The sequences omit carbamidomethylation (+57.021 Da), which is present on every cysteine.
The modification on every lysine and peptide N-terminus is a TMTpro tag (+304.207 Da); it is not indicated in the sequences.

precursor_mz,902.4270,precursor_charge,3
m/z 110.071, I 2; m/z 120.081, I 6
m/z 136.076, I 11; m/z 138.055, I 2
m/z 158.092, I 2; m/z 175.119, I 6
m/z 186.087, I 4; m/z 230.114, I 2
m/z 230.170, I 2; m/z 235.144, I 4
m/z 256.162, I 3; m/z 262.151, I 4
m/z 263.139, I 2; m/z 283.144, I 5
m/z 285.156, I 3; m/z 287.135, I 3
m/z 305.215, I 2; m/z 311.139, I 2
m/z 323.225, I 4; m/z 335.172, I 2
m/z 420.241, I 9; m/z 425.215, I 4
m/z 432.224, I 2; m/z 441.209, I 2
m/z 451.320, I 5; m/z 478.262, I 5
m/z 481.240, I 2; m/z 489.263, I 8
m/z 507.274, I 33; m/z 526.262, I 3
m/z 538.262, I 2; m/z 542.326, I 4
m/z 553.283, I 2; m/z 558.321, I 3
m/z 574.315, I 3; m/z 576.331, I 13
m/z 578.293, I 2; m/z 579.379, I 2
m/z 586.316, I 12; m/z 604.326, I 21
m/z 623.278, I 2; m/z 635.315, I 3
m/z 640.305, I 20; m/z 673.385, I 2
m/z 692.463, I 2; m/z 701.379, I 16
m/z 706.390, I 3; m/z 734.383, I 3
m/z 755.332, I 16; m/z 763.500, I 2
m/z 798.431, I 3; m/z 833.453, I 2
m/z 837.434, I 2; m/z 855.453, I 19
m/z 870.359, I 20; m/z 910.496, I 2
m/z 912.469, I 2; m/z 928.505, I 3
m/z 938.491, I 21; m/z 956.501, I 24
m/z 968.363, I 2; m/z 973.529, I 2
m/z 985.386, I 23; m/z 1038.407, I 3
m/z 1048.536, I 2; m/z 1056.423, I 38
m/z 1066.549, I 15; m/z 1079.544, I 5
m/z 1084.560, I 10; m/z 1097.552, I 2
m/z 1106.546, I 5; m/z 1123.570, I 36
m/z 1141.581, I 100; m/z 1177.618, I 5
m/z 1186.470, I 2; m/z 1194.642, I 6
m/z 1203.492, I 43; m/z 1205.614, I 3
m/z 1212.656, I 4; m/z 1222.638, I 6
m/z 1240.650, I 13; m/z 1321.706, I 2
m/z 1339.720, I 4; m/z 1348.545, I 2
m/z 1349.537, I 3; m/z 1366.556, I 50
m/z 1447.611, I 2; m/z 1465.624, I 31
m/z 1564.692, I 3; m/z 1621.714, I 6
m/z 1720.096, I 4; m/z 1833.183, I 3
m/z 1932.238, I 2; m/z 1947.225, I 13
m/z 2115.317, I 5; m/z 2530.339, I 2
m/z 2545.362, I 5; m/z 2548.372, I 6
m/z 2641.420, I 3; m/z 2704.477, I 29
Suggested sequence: DSPPPGTQGVVYFADDDNTYSR
Reliability: 99%
Modified residues: only the fixed ones; Molecular formula: C112[13C]7H174N28[15N]2O42; Calculated mass: 2704.2577 Da; Precursor mass error: +0.5 ppm; Order not fixed by the main ion series: none
Identified fragments: 175.119 is y1, 262.151 is y2, 425.215 is y3, 526.262 is y4, 640.305 is y5, 755.332 is y6, 870.359 is y7, 985.386 is y8, 1056.423 is y9, 1203.492 is y10, 1366.556 is y11, 1465.624 is y12, 1564.692 is y13, 1621.714 is y14, 420.241 is b1, 507.274 is b2, 604.326 is b3, 701.379 is b4, 798.431 is b5, 855.453 is b6, 956.501 is b7, 1084.560 is b8, 1141.581 is b9, 1240.650 is b10, 1339.720 is b11, 158.092 is y1-NH3, 623.278 is y5-NH3, 968.363 is y8-NH3, 1038.407 is y9-H2O, 1186.470 is y10-NH3, 1348.545 is y11-H2O, 1349.537 is y11-NH3, 1447.611 is y12-H2O, 489.263 is b2-H2O, 586.316 is b3-H2O, 938.491 is b7-H2O, 1066.549 is b8-H2O, 1123.570 is b9-H2O, 1222.638 is b10-H2O, 1321.706 is b11-H2O, 576.331 is a3, 673.385 is a4, 928.505 is a7, 1212.656 is a10, 186.087 is internal QG, 230.114 is internal TQ, 235.144 is internal VY-CO, 263.139 is internal VY, 283.144 is internal YF-CO, 285.156 is internal QGV, 287.135 is internal GTQ, 311.139 is internal YF, 441.209 is internal PGTQG, 481.240 is internal PPGTQ, 538.262 is internal PPGTQG, 578.293 is internal PPPGTQ, 120.081 is Imm-F, 136.076 is Imm-Y, 305.215 is intact tag

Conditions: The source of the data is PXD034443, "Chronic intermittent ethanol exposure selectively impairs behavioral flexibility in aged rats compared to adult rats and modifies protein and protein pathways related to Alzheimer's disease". Sample source (organism): Rattus norvegicus. Conditions of this sample: material: hippocampus; time: aged (70 weeks old at start); tmt mix: ethanol gavage and water gavage rats; fraction: 11. Peptides were produced with trypsin as the protease. Instrument | Q Exactive HF.